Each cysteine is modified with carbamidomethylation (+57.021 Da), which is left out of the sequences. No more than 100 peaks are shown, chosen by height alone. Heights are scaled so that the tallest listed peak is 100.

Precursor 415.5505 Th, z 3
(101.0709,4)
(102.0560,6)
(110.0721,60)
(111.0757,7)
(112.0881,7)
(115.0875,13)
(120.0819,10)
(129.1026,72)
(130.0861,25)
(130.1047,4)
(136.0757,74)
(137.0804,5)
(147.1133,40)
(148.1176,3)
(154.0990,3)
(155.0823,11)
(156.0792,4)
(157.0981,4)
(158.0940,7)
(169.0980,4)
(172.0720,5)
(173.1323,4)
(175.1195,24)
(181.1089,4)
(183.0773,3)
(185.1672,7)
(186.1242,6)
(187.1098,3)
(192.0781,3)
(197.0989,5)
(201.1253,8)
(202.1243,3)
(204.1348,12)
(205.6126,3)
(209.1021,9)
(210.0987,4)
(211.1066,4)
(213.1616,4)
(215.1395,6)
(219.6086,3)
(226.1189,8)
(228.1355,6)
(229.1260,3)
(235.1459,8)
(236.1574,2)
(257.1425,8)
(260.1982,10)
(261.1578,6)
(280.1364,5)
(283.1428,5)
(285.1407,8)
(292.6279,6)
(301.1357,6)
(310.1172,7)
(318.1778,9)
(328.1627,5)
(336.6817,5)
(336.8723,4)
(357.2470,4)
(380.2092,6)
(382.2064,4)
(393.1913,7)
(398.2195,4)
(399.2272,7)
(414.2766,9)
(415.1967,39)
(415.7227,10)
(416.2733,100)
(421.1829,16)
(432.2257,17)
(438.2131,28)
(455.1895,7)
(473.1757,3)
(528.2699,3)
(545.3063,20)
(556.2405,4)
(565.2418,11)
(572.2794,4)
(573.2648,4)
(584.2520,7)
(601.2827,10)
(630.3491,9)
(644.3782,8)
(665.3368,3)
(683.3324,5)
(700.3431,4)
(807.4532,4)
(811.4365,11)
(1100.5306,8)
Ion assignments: 147.1133 is y_1+; 261.1578 is y_2+; 318.1778 is y_3+; 432.2257 is y_4+; 545.3063 is y_5+; 644.3782 is y_6+; 807.4532 is y_7+; 186.1242 is b_2+; 438.2131 is b_4+; 219.6086 is b_4++; 601.2827 is b_5+; 301.1357 is b_5++; 700.3431 is b_6+; 129.1026 is y_1-H2O+; 130.0861 is y_1-NH3+; 528.2699 is y_5-NH3+; 169.0980 is b_2-NH3+; 283.1428 is b_3-H2O+; 421.1829 is b_4-NH3+; 584.2520 is b_5-NH3+; 292.6279 is b_5-NH3++; 398.2195 is b_7-H2O++; 172.0720 is int. NG; 185.1672 is int. VL-CO; 213.1616 is int. VL; 228.1355 is int. LN; 310.1172 is int. GDH; 110.0721 is imm. H; 136.0757 is imm. Y; 111.0757 is imm. H 13C; 130.1047 is y_1-H2O+ 13C; 137.0804 is imm. Y 13C; 148.1176 is y_1+ 13C
Proposed sequence: KGDHYVLNGNK
Est. probability: 99%
Mods: none
Formula: C54H85N17O17
Monoisotopic mass: 1243.6309 Da
Cleavages seen: 8 of 10
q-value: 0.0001
Order not shown by the fragments: K1-G2, D3-H4

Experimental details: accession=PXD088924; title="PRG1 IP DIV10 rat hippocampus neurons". Source organism: Rattus norvegicus. The digestion used trypsin. Measured on Q Exactive HF-X. Fragments with a clear isotope pattern were recalculated as singly charged ions.